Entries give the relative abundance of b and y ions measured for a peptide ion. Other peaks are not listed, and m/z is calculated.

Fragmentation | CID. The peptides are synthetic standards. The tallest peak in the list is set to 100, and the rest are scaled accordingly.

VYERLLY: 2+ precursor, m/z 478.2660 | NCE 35
[182.081,41] [y1]
[263.139,24] [b2]
[274.645,1] [b4++]
[295.165,9] [y2]
[331.187,2] [b5++]
[387.729,26] [b6++]
[392.182,3] [b3]
[408.249,2] [y3]
[428.732,7] [y6++]
[548.283,5] [b4]
[564.350,8] [y4]
[661.367,14] [b5]
[693.393,83] [y5]
[774.451,100] [b6]
[856.456,11] [y6]

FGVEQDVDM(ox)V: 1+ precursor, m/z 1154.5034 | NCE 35
[380.149,7] [y3]
[433.208,9] [b4]
[479.217,4] [y4]
[561.267,23] [b5]
[594.244,10] [y5]
[676.294,44] [b6]
[722.303,37] [y6]
[775.362,89] [b7]
[851.345,20] [y7]
[890.389,100] [b8]
[950.414,8] [y8]
[1007.435,2] [y9]
[1037.424,71] [b9]

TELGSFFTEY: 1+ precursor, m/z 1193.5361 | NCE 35
[401.203,1] [b4]
[412.171,1] [y3]
[559.240,3] [y4]
[635.304,8] [b6]
[706.308,4] [y5]
[782.372,13] [b7]
[793.340,2] [y6]
[850.362,5] [y7]
[883.420,7] [b8]
[963.446,22] [y8]
[1012.462,100] [b9]

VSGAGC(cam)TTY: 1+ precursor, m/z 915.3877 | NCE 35
[283.129,1] [y2]
[372.188,5] [b5]
[384.177,5] [y3]
[532.218,28] [b6]
[544.207,15] [y4]
[601.229,15] [y5]
[633.266,20] [b7]
[672.266,24] [y6]
[729.287,100] [y7]
[734.314,45] [b8]
[816.319,22] [y8]

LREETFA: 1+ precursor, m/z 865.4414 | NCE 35
[270.192,16] [b2]
[338.171,2] [y3]
[399.235,21] [b3]
[528.278,100] [b4]
[596.256,9] [y5]
[629.325,28] [b5]
[752.357,22] [y6]
[776.394,99] [b6]

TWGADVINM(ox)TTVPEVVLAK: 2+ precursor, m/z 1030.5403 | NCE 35
[331.234,4] [y3]
[345.156,1] [b3]
[416.193,1] [b4]
[430.302,6] [y4]
[529.371,4] [y5]
[531.220,3] [b5]
[602.336,1] [y11++]
[630.288,4] [b6]
[658.413,1] [y6]
[659.358,1] [y12++]
[715.900,2] [y13++]
[743.372,5] [b7]
[755.466,100] [y7]
[854.535,17] [y8]
[857.415,4] [b8]
[858.466,8] [y16++]
[886.977,9] [y17++]
[955.582,14] [y9]
[980.016,2] [y18++]
[1004.451,5] [b9]
[1056.630,17] [y10]
[1105.498,3] [b10]
[1203.665,15] [y11]
[1206.546,4] [b11]
[1305.614,22] [b12]
[1317.708,44] [y12]
[1430.792,24] [y13]
[1529.861,5] [y14]
[1531.710,2] [b14]
[1630.778,2] [b15]
[1644.888,3] [y15]
[1729.847,3] [b16]

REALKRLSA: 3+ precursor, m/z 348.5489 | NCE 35
[177.087,11] [y2]
[286.151,61] [b2]
[287.687,28] [y5++]
[290.171,17] [y3]
[299.687,22] [b5++]
[357.188,100] [b3]
[377.738,56] [b6++]
[379.748,67] [y7++]
[434.280,22] [b7++]
[444.269,6] [y8++]
[446.272,67] [y4]
[470.272,67] [b4]
[477.796,50] [b8++]
[574.367,67] [y5]
[598.367,6] [b5]

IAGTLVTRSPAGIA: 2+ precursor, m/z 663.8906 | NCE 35
[331.198,2] [y4]
[343.198,4] [b4]
[386.719,13] [y8++]
[428.250,15] [y5]
[456.282,7] [b5]
[492.795,100] [y10++]
[498.795,2] [b10++]
[515.282,14] [y6]
[534.314,5] [b11++]
[543.319,1] [y11++]
[555.350,11] [b6]
[562.825,50] [b12++]
[571.830,7] [y12++]
[607.349,2] [y13++]
[619.367,99] [b13++]
[671.383,11] [y7]
[772.431,28] [y8]
[812.499,20] [b8]
[871.500,24] [y9]
[899.531,19] [b9]
[984.584,8] [y10]
[996.584,2] [b10]
[1067.621,7] [b11]
[1124.642,12] [b12]
[1142.653,2] [y12]

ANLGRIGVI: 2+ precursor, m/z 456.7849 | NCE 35
[132.102,5] [y1]
[186.087,13] [b2]
[231.170,11] [y2]
[288.192,5] [y3]
[299.171,28] [b3]
[341.703,2] [b7++]
[356.193,4] [b4]
[364.245,24] [y7++]
[391.238,83] [b8++]
[401.276,14] [y4]
[512.294,18] [b5]
[557.377,7] [y5]
[614.398,100] [y6]
[625.378,16] [b6]
[682.399,17] [b7]
[727.482,12] [y7]
[781.468,60] [b8]